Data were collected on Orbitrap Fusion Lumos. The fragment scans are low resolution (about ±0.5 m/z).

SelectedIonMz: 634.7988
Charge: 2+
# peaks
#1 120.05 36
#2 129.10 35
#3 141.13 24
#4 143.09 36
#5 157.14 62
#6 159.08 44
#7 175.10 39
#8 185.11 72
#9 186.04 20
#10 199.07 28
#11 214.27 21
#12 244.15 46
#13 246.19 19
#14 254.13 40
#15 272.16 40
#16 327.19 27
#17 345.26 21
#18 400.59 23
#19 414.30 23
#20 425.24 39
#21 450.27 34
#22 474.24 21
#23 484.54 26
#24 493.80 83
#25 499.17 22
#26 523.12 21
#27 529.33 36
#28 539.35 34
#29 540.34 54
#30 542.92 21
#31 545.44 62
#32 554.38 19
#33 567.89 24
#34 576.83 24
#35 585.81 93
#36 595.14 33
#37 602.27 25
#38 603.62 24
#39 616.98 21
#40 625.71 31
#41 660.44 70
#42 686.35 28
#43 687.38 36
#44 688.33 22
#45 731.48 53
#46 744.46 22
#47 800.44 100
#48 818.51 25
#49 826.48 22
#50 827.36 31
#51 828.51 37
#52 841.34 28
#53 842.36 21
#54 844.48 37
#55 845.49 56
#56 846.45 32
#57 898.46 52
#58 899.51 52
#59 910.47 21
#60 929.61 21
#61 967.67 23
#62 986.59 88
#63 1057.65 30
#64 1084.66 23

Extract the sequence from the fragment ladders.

A precursor at m/z 634.7988 with charge 2+ means a neutral mass of 1267.583 Da.

Here is the y series, read from the C-terminus and starting from water plus a proton (19.018):
y1 175.10: +156.08 = R
y2 246.19: +71.09 = A
y3 345.26: +99.07 = V
y4 474.24: +128.98 = E
y5 545.44: +71.20 = A
y6 660.44: +115.00 = D
y7 731.48: +71.04 = A
y ion 898.46: +166.98 = a gap of unknown composition
y ion 1084.66: +186.20 = maybe W, or A + D, or E + G, or S + V; order not shown
The gap from the last y ion to the whole peptide (MH+) is 183.93, which corresponds to maybe A + L/I, or P + S; order not shown

b ladder, read from the N-terminal end, beginning with a proton (1.007):
b2 185.11: +184.10 = maybe A + L/I, or P + S; order not shown
b3 272.16: +87.05 = S

b 272.16 plus y 898.46 differs from the neutral mass plus two protons by 98.98 = V

That gives <184.10>SV<166.98>ADAEVAR; these steps do not settle the rest.

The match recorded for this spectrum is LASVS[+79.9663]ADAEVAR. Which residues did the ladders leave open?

184.10 Da is LA, whose residues add up to 184.121.
166.98 Da is S[+79.9663], whose residues add up to 166.998.
Total: 1267.581 Da calculated, 1267.583 Da from the precursor.

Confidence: 99%
What each peak is: 157.14 -> a2+ or y1-H2O+, 175.10 -> y1+, 185.11 -> b2+, 244.15 -> a3+, 246.19 -> y2+, 272.16 -> b3+, 327.19 -> y3-H2O+, 345.26 -> y3+, 474.24 -> y4+, 542.92 -> y10++, 545.44 -> y5+, 585.81 -> precursor-H3PO4++, 625.71 -> precursor-H2O++, 660.44 -> y6+, 731.48 -> y7+, 800.44 -> y8-H3PO4+, 826.48 -> b9-H3PO4+, 898.46 -> y8+, 899.51 -> y9-H3PO4+, 986.59 -> y10-H3PO4+, 1057.65 -> y11-H3PO4+, 1084.66 -> y10+